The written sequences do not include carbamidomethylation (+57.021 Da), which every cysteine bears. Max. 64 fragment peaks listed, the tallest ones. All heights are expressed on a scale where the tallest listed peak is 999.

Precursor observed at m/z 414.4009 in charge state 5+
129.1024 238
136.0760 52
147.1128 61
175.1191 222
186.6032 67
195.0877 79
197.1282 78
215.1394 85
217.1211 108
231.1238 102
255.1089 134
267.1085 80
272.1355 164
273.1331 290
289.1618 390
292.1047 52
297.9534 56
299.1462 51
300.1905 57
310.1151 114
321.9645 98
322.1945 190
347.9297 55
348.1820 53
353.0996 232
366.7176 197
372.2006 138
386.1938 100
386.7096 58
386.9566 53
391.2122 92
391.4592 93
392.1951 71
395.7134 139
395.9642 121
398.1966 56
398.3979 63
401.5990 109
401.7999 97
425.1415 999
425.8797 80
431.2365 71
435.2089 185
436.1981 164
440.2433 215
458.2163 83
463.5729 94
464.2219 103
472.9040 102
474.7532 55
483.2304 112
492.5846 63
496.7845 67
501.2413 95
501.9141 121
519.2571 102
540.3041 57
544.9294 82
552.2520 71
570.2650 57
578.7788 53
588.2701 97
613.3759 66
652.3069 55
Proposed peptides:
1) HGDDLRNTKHEISEM(ox)NR: 99%
Formula: C82H134N30O31S; Error: +6.2 ppm; Share of listed intensity explained: 45%; Backbone bonds with an ion: 11 of 16; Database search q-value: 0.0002; Protein: Keratin, type II cytoskeletal 5 (KRT5, P13647); Protein positions: 375-391; Species: Homo sapiens; Order not fixed by the main ion series: H1-G2, L5-K9
Peak labels:
  175.1191 y1 +R
  289.1618 y2 +N
  436.1981 y3 +M(ox)
  195.0877 b2 +HG
  310.1151 b3 +D
  425.1415 b4 +D
  519.2571 b9^2+
  392.1951 b10^3+ +H
  652.3069 b11^2+ +E
  435.2089 b11^3+
  472.9040 b12^3+ +I
  501.9141 b13^3+ +S
  544.9294 b14^3+ +E
  272.1355 y2-NH3
  372.2006 y3-CH4SO
  501.2413 y4-CH4SO
  588.2701 y5-CH4SO
  292.1047 b3-H2O
  578.7788 b10-H2O^2+
  401.5990 parent-CH4SO^5+
  401.7999 parent-CH4SO^5+ M+1

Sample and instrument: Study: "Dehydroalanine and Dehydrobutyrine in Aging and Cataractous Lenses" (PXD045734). Species sampled: Homo sapiens. Conditions of this sample: material: lens fiber cells; extract: urea-insoluble fraction; lens region: cortex. Proteolysis: trypsin. Measured on Q Exactive (HCD).